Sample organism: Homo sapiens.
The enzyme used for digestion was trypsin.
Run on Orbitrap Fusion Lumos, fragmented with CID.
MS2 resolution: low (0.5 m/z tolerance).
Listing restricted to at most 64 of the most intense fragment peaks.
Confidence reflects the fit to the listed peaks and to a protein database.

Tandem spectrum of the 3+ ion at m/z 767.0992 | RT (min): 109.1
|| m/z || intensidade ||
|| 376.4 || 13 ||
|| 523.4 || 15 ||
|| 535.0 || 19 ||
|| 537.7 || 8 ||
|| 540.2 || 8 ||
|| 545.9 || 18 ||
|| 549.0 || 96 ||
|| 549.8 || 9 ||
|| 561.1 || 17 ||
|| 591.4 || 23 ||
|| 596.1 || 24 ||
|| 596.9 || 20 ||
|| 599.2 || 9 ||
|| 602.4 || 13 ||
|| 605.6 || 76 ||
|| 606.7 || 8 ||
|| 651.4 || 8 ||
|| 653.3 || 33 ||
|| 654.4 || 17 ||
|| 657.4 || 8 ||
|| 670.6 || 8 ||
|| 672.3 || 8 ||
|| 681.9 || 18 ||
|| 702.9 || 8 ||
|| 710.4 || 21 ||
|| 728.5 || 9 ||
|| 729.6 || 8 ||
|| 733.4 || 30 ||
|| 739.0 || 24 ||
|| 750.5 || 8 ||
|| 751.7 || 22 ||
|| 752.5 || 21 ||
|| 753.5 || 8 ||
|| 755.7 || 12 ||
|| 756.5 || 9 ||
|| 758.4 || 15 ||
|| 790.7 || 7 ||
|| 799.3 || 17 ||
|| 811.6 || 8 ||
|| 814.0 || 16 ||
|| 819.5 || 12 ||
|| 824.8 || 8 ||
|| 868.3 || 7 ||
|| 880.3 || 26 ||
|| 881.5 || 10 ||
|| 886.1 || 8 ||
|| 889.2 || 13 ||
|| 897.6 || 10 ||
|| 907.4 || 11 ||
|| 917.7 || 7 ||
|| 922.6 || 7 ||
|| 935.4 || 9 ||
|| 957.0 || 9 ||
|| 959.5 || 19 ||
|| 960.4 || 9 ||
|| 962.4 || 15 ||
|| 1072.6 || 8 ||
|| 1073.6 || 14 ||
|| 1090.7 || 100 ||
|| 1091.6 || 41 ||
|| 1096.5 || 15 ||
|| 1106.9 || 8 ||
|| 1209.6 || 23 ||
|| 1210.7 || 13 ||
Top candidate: (tmt)-DLFQPEHLPLQTQFK(tmt) (very strong)
Chemical formula: C102[13C]8H169N23[15N]2O28; Theoretical neutral mass: 2298.2778 Da; Mass error: -0.9 ppm; Matched intensity: 48%; Bond coverage: 8 of 14; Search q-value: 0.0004; Taxon: Homo sapiens; Observed mass: 2298.276 Da; Order not shown by the fragments: D1-Q4, P5-E6, P9-L10, Q11-T12
Fragment annotation: y1 376.4, y2 523.4, y3 651.4, y7 1090.7, y7^2+ 545.9, y8^2+ 602.4, b4 733.4, b6 959.5, b7 1096.5, b7^2+ 549.0, b8 1209.6, b8^2+ 605.6, b10^2+ 710.4, b13^2+ 889.2, y7-NH3 1073.6, b6 isotope 960.4, y7 isotope 1091.6, b8 isotope 1210.7